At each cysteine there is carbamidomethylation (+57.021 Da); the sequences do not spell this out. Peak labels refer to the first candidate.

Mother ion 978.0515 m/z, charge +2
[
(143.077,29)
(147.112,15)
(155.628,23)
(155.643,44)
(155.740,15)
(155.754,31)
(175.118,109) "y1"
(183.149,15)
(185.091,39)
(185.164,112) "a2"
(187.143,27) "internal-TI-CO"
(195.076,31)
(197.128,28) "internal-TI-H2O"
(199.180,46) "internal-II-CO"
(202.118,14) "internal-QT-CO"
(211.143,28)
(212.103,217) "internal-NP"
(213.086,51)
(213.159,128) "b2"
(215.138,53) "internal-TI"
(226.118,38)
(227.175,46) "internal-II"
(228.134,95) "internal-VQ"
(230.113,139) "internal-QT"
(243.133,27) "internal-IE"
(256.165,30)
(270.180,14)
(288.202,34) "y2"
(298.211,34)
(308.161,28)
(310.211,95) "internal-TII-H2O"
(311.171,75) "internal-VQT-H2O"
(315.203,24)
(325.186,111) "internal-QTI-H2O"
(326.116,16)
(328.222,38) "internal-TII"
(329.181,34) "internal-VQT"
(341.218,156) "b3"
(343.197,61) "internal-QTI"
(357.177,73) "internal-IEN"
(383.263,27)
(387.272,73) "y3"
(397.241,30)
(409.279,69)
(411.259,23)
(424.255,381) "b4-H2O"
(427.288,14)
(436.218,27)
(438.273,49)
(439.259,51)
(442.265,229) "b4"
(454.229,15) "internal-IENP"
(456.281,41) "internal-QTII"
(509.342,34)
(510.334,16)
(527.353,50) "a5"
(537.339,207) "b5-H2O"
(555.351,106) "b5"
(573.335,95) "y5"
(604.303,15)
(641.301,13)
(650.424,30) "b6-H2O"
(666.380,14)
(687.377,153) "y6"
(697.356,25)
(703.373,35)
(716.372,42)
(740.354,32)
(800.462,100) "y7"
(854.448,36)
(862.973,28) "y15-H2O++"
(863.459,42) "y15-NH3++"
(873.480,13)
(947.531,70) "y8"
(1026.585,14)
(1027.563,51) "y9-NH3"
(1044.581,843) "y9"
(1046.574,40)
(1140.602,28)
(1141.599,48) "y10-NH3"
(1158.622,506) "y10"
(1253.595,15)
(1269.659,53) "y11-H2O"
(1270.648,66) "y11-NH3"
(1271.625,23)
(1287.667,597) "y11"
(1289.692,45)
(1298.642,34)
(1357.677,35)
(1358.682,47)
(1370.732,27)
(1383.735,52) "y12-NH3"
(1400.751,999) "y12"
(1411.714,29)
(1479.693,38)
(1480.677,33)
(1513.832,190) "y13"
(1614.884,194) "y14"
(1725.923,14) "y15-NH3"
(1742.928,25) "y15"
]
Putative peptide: LVQTIIENPFLNGEVIR
Chance of being right: 0.99
Elemental formula: C89H147N23O26 | Calculated mass: 1954.0888 Da | Precursor mass error: -0.2 ppm | Share of listed intensity explained: 83% | Bond coverage: 14 of 16 | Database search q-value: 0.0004 | Neutral mass: 1954.088 Da | Order not shown by the fragments: L1-V2, G13-E14

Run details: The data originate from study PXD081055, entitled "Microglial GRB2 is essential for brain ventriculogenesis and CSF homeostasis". Species sampled: Mus musculus. Experimental condition: material: whole brain; genotype: wild type (Grb2 fl/fl control). Proteolytic enzyme: trypsin. Which instrument and fragmentation? Q Exactive Plus and HCD.